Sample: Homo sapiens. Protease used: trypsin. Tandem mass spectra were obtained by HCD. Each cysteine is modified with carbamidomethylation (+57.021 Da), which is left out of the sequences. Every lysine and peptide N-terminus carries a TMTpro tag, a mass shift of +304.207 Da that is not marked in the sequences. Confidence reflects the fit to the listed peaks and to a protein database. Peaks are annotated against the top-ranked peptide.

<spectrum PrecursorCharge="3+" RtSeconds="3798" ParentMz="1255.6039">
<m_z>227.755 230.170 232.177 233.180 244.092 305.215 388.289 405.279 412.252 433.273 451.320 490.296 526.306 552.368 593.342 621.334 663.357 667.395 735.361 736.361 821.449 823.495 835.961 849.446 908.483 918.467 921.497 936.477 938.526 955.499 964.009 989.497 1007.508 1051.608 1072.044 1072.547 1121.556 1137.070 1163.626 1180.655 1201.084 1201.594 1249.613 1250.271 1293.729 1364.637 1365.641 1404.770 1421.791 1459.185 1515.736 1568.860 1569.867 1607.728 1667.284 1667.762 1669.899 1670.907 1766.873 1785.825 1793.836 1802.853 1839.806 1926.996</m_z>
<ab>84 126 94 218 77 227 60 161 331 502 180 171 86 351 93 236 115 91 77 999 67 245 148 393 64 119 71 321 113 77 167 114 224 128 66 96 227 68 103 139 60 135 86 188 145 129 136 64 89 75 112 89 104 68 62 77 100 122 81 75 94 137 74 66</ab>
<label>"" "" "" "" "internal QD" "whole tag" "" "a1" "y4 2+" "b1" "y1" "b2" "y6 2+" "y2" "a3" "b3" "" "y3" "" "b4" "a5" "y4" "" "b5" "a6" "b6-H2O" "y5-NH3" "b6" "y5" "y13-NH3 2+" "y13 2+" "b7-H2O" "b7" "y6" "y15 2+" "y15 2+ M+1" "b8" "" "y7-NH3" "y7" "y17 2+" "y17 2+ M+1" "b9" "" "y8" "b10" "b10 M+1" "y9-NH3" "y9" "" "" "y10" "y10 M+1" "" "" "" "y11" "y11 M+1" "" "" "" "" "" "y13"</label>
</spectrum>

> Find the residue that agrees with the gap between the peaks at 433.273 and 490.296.
Gap of 57.023 observed, consistent with residue mass 57.021 for glycine (G).

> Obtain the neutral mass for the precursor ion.
3763.790 Da, which is the difference m/z − 1.00728 multiplied by 3.

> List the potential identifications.
QGMDLSANQDEETDQETFQLEIDRDTK
Confidence: confident, 99%

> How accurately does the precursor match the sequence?
theoretical_mz=1255.6066; error=-2.2 ppm.